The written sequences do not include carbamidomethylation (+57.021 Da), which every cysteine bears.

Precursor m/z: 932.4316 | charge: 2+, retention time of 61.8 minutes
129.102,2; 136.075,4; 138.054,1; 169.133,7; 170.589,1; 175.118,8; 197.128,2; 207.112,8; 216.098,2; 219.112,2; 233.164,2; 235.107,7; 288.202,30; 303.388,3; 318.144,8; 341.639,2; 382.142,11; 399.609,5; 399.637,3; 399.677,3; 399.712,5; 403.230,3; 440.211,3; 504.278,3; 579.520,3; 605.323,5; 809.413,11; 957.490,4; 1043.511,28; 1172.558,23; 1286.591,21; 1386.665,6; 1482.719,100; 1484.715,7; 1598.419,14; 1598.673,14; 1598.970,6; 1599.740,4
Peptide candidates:
1. AYM(ox)PVNESFGFTTDLR 0.99
Modifications: oxidation on M3
Elemental formula: C83H122N20O27S
Mass error: -1.2 ppm
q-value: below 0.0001
Organism: Schistosoma mansoni
Order taken from the database: A1-Y2, P4-V5, S8-F9, G10-F11
Assigned peaks:
129.102,2 none; 136.075,4 immonium Y; 138.054,1 none; 169.133,7 internal-PV-CO; 170.589,1 none; 175.118,8 y1; 197.128,2 internal-PV; 207.112,8 a2; 216.098,2 none; 219.112,2 none; 233.164,2 none; 235.107,7 b2; 288.202,30 y2; 303.388,3 none; 318.144,8 b3-CH4SO; 341.639,2 none; 382.142,11 b3; 399.609,5 none; 399.637,3 none; 399.677,3 none; 399.712,5 none; 403.230,3 y3; 440.211,3 internal-PVNE; 504.278,3 y4; 579.520,3 none; 605.323,5 y5; 809.413,11 y7; 957.490,4 none; 1043.511,28 y9; 1172.558,23 y10; 1286.591,21 y11; 1386.665,6 none; 1482.719,100 y13; 1484.715,7 none; 1598.419,14 none; 1598.673,14 none; 1598.970,6 none; 1599.740,4 none

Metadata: Derived from Schistosoma mansoni. The sample: material: esophageal fragment of adult worm; time: adult, 45 days after mouse infection. Digested with trypsin. Mass spectrometer: Q Exactive HF.